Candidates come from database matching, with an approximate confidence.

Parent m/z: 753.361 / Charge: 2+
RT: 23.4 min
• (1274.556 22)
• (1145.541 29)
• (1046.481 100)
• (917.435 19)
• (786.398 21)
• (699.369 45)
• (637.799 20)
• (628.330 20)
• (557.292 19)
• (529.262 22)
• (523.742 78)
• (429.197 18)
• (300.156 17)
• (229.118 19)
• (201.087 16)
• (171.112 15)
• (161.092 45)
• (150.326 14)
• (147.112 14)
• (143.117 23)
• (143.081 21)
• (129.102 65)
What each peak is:
- 1046.481: b10
- 523.742: b10^2
- 161.092: y2
- 699.369: b7
- 1145.541: b11
- 143.117: a2
- 143.081: y2-H2O
- 786.398: b8
- 628.330: b6
- 637.799: b12^2
- 229.118: int(EV)
- 917.435: b9
- 557.292: b5
- 429.197: int(EVEA)
- 300.156: int(VEA)
- 201.087: int(EA)
- 171.112: b2
Candidates:
1) AVKEEAASMEVEAAA, 99%
Modified residues: none
Molecular formula: C62H104N16O25S
Backbone bonds with an ion: 10 of 14
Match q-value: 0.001
Observed mass: 1504.707 Da
Residues the ladder does not order: A1-V2, K3-E5

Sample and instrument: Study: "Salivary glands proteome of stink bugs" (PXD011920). Comparative proteomics of salivary glands from two phytophagous stink bugs, the invasive brown marmorated stink bug and the native southern green stink bug, to characterise salivary proteins potentially involved in plant-insect interactions. Salivary glands were dissected from mature females of each species and analysed by LC-MS/MS. Sample conditions: material: salivary glands (mature females); extract: soluble protein, trypsin digest. Peptides were produced with trypsin as the protease. MS instrument: Q Exactive Plus.